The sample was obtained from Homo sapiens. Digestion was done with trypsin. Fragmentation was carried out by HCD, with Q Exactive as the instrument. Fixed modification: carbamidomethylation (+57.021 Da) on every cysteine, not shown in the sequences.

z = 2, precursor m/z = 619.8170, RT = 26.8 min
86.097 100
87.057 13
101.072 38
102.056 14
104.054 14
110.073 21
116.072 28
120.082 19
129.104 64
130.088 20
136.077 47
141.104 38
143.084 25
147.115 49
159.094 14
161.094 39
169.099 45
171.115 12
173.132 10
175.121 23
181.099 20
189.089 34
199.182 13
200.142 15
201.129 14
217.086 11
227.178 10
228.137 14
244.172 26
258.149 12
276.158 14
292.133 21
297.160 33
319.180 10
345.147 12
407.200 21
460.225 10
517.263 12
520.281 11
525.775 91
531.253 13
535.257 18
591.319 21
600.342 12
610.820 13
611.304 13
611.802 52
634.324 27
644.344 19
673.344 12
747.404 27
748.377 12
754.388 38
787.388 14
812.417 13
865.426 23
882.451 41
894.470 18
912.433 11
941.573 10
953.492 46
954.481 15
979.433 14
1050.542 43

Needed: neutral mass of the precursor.
The neutral mass is 1237.619 Da, from (m/z − 1.00728) × 2.

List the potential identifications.
STPAQYALMEK, firm, 99%

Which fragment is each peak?
imm. L/I at 86.097, y9++ at 525.775, y1-H2O+ at 129.104, y1+ at 147.115, imm. Y at 136.077, y8+ at 953.492, internal-PA at 169.099, y9+ at 1050.542, y7+ at 882.451, a2+ at 161.094, imm. Q at 101.072, y6+ at 754.388, internal-PA-CO at 141.104, b2+ at 189.089, internal-PAQ at 297.160, y7-NH3+ at 865.426, internal-QY at 292.133, y5+ at 591.319, y3+ at 407.200, y1-NH3+ at 130.088, internal-PAQYAL at 644.344, imm. E at 102.056, y2+ at 276.158, imm. M at 104.054, p-H2O++ at 610.820, p-NH3++ at 611.304, a3+ at 258.149, y9-NH3++ at 517.263, y4+ at 520.281, internal-PAQY at 460.225